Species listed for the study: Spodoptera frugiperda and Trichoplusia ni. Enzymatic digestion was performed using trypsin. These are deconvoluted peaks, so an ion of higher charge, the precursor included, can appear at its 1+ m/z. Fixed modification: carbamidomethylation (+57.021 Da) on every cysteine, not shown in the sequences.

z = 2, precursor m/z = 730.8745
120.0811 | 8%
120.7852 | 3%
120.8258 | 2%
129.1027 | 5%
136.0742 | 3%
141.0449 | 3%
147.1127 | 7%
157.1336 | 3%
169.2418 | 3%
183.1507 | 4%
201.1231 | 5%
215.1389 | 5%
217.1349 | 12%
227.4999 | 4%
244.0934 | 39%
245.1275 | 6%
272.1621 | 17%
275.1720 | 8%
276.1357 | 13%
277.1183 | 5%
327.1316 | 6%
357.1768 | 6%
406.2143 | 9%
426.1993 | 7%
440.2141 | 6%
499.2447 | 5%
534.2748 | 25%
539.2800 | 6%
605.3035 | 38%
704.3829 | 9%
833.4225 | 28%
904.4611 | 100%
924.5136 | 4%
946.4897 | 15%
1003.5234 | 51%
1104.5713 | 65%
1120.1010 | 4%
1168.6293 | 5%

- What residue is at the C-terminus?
  Lysine [K].

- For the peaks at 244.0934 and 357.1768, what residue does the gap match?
  Spacing 113.0834 -> leucine or isoleucine (L/I), residue mass 113.0841.

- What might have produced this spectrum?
  1) GDALTVAEVAGAMGAK (firm, 99%)

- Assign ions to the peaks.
  147.1127 y1, 275.1720 y3, 406.2143 y4, 534.2748 y6, 605.3035 y7, 704.3829 y8, 833.4225 y9, 904.4611 y10, 1003.5234 y11, 1104.5713 y12, 244.0934 b3, 357.1768 b4, 129.1027 y1-H2O, 201.1231 y2-NH3, 440.2141 b5-H2O, 539.2800 b6-H2O, 215.1389 int LT, 272.1621 int TVA

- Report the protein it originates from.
  cyclic pyranopterin monophosphate synthase (LOC113505852, A0A7E5WVD5, Trichoplusia ni), residues 377 to 392.

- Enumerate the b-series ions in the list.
  b3 and b4.

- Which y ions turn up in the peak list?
  y1, y3, y4, y6, y7, y8, y9, y10, y11 and y12.

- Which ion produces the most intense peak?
  mz=904.4611; ion=y10; description=the last 10 residues (AEVAGAMGAK), charge 1+